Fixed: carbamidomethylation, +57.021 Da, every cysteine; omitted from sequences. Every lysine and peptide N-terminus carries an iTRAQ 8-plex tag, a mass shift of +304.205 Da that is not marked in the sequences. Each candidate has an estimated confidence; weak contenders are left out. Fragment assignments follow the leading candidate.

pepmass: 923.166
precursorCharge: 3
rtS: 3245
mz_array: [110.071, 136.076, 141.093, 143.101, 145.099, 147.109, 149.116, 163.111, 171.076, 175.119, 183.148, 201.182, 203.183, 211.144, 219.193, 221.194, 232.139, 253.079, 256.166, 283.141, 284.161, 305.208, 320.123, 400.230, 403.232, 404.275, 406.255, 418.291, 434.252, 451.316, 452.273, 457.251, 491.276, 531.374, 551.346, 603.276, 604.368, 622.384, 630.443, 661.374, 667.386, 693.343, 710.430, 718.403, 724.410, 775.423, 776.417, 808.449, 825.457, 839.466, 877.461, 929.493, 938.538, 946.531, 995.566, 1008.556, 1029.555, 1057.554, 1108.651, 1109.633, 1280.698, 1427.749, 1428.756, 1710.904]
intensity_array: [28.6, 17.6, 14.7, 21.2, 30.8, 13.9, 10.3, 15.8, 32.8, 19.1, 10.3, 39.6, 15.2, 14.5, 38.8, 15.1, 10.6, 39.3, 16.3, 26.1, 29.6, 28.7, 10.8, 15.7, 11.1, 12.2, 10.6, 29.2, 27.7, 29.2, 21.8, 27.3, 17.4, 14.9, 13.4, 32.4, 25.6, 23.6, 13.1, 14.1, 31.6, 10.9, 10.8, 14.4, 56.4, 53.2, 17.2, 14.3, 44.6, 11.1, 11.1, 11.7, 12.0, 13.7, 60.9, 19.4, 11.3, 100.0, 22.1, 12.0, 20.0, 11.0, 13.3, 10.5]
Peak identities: {"175.119": "y1", "232.139": "y2", "400.230": "y4", "457.251": "y5", "667.386": "y7", "724.410": "y8", "825.457": "y9", "938.538": "y10", "995.566": "y11", "1108.651": "y12", "1280.698": "y14", "1427.749": "y15", "1710.904": "y18", "434.252": "b1", "491.276": "b2", "604.368": "b3", "661.374": "b4", "718.403": "b5", "775.423": "b6", "929.493": "b8", "1057.554": "b9", "406.255": "a1", "1029.555": "a9", "171.076": "int P(ox)G", "183.148": "int PL-CO", "211.144": "int PL", "283.141": "int PGQ", "284.161": "int P(ox)GL", "320.123": "int FGD", "603.276": "int P(ox)GLFGD", "1428.756": "y15 iso1"}
Assignment: EGIGGGPGQP(ox)GLFGDIGLTGPLGPAGR
Match probability: 70%
Not ruled out: anything else [30%]
Measured neutral mass: 2766.476 Da

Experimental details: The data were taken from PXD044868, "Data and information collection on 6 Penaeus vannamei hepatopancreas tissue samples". The sample is from Penaeus vannamei. Conditions of this sample: material: hepatopancreas; treatment: white spot syndrome virus infection; time: 12 h post infection. The digest was prepared with trypsin. Instrument for these spectra: Q Exactive HF.